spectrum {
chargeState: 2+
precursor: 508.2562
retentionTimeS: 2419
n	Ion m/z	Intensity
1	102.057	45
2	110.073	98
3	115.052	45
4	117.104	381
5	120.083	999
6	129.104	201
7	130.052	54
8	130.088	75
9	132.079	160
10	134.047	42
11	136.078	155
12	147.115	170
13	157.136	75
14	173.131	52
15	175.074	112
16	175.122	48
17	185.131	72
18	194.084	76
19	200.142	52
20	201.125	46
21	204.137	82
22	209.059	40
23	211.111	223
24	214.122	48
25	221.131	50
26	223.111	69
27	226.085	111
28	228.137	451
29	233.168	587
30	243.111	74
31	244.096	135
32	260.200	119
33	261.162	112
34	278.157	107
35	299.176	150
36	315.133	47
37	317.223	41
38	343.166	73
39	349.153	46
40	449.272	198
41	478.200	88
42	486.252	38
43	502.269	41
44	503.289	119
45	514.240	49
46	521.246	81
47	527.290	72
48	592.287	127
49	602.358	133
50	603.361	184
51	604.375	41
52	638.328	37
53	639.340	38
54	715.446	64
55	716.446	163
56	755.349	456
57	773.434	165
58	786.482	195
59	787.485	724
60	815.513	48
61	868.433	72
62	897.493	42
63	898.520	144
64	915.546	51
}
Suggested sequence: FLYANEMK (0.99)
Mods: none | Monoisotopic mass: 1014.4845 Da | Mass error: +13.2 ppm | Share of listed intensity explained: 38% | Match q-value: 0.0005 | Neutral mass: 1014.498 Da
Peak labels: E immonium (102.057), F immonium (120.083), y(1)-18 (129.104), y(1)-17 (130.088), Y immonium (136.078), y(1) (147.115), a(2) (233.168), b(2) (261.162), y(2) (278.157), internal-ANE (315.133), internal-YAN (349.153), internal-YANE (478.200), y(4) (521.246), y(5) (592.287), y(6) (755.349), y(7) (868.433)
Apparently also in the isolation window: VQAIVNELK (2+), giving b(2) (228.137), y(2) (260.200), b(3) (299.176), y(4) (503.289), y(5) (602.358), y(6) (715.446), y(7) (786.482)

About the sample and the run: Conditions of this sample: material: bacterial cells; medium: meat simulation medium; time: exponential growth phase. Protein cleavage by trypsin. Fragmentation by HCD; spectra measured on Q Exactive HF-X.